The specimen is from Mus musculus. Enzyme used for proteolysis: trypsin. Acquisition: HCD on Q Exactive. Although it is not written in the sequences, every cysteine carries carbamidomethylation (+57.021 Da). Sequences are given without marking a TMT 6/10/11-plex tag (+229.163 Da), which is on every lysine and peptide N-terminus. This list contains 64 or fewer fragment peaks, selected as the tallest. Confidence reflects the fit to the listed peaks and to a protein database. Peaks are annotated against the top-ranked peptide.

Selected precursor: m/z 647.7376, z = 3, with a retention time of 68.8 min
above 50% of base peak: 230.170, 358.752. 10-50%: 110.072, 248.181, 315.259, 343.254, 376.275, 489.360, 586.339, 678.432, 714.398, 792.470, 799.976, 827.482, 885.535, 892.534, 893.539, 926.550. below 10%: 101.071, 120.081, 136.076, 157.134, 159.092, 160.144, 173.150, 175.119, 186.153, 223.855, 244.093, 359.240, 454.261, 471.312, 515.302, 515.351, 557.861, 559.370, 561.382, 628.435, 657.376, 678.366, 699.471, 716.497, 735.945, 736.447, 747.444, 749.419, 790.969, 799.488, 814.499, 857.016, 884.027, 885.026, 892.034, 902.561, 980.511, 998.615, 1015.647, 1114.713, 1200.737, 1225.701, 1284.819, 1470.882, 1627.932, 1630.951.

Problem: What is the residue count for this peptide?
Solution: Number of residues: 14.

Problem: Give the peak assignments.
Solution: y1 +K (376.275); y4 +ALR (716.497); y4++ (358.752); y6 +AD (902.561); y7 +L (1015.647); y8 +V (1114.713); y8++ (557.861); y10 +GL (1284.819); y11++ +A (678.432); y12 +D (1470.882); y12++ (735.945); y13++ +Q (799.976); b1 +I (343.254); b2 +Q (471.312); b3 +D (586.339); b4 +A (657.376); b5 +G (714.398); b6 +L (827.482); b7 +V (926.550); b10 +LAD (1225.701); y2-NH3 (515.351); y3-NH3 (628.435); y4-NH3 (699.471); y5-NH3 (814.499); y6-NH3 (885.535); y7-NH3 (998.615); y13-H2O++ (790.969); a1 (315.259); a6 (799.488); internal-QD (244.093); imm(Q) (101.071); tag ion (230.170); y12++ M+1 (736.447)

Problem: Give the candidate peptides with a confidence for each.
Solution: IQDAGLVLADALRK 99%

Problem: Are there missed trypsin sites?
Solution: Count: 1. Location: after R13.

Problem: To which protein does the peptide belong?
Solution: Hydroxyacid-oxoacid transhydrogenase, mitochondrial (Adhfe1, Q8R0N6), residues 394 to 407.